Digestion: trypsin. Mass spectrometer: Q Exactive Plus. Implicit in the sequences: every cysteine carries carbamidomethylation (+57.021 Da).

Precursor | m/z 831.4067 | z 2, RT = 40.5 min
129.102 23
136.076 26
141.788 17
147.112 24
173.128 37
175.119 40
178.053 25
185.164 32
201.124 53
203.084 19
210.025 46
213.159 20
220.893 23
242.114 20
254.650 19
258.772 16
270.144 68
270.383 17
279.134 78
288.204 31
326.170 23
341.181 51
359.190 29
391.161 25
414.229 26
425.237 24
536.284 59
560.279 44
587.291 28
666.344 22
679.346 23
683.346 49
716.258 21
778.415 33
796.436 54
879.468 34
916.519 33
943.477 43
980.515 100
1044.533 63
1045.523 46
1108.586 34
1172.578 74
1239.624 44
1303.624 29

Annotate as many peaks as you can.
a2 = 173.128; y1 = 175.119; b2 = 201.124; internal AM = 203.084; b3-H2O = 270.144; y2 = 288.204; b4-H2O = 341.181; b4 = 359.190; y4 = 536.284; y5 = 683.346; y6-H2O = 778.415; y6 = 796.436; y7 = 943.477; y8 = 1044.533; y9-CH4SO = 1108.586; y9 = 1172.578; y10-CH4SO = 1239.624; y10 = 1303.624

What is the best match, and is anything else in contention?
VTSAMQTM[Oxidation]LFTM[Oxidation]LR (secure, 99%)